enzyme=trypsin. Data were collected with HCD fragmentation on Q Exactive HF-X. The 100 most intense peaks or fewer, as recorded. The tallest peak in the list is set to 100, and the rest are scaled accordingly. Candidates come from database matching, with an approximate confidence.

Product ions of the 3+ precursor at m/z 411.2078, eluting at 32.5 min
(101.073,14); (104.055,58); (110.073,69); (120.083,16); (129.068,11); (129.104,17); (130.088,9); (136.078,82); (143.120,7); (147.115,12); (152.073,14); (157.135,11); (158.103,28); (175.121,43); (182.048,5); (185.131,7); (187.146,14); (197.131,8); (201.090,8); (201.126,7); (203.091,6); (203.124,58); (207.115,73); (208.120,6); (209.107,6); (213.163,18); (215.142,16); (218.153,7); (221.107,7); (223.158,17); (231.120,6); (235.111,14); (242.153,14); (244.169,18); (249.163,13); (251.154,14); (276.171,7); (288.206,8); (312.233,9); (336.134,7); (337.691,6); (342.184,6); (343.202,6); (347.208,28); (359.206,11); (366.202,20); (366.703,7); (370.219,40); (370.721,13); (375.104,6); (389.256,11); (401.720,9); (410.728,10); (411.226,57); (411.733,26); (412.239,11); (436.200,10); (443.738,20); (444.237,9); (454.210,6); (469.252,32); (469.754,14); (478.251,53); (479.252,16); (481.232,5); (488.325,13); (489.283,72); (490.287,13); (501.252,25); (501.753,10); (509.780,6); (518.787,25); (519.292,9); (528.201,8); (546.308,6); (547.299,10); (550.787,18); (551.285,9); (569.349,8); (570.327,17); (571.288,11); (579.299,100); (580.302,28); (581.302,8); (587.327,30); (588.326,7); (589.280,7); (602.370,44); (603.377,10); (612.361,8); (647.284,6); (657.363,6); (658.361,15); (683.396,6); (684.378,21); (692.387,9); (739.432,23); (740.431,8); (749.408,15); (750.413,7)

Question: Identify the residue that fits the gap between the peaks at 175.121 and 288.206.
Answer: The step is 113.085; leucine or isoleucine (L/I) has residue mass 113.084 and matches it.

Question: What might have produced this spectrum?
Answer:
* MVDM[Oxidation]HISNLR (99%)

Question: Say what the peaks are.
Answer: y1 175.121, y2 288.206, y4 489.283, y5 602.370, y6 739.432, y6²⁺ 370.219, y7²⁺ 443.738, y8²⁺ 501.252, y9²⁺ 550.787, b2 231.120, y8-CH4SO²⁺ 469.252, y9-CH4SO²⁺ 518.787, a2 203.124, imm M 104.055, imm H 110.073, y6²⁺ iso1 370.721, y7²⁺ iso1 444.237, y8-CH4SO²⁺ iso1 469.754, y4 iso1 490.287, y8²⁺ iso1 501.753, y9-CH4SO²⁺ iso1 519.292, y9²⁺ iso1 551.285, y5 iso1 603.377, y6 iso1 740.431

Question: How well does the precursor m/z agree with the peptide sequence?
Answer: The mass error is +13.5 ppm, as the calculated m/z is 411.2022.

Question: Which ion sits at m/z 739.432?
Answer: The peak at m/z 739.432 is the ion y6, which here means the last 6 residues (HISNLR), charge 1+.

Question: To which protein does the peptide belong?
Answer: Response regulator transcription factor (KII88_03230, A0AB35FY17, Leuconostoc gelidum), residues 196 to 205 (shared; other genes: 2).

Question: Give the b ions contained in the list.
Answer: b2.